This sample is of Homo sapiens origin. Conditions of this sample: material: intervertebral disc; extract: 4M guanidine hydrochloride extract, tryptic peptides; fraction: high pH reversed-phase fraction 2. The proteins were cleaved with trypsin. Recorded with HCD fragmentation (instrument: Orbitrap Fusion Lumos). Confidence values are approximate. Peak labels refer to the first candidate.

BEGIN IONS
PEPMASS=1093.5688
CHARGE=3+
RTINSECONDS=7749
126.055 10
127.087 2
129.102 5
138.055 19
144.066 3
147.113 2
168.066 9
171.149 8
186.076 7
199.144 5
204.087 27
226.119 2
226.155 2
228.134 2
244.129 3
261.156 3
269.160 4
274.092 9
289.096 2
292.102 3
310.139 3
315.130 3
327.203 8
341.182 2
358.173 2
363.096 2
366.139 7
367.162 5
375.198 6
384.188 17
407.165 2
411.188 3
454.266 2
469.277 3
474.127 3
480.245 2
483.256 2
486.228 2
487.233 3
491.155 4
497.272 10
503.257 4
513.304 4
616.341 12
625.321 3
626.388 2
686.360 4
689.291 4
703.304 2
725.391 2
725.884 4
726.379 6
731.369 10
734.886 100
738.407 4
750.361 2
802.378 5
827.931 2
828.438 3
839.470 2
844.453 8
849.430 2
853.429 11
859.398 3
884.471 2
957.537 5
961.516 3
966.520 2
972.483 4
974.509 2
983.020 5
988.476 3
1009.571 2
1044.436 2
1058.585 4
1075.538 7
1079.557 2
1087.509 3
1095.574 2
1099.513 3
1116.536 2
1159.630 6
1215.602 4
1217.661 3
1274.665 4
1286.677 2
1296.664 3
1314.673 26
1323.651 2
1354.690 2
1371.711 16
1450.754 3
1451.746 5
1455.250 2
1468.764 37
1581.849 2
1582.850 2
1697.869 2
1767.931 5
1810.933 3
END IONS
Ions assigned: no assignments
Leading candidate: unidentified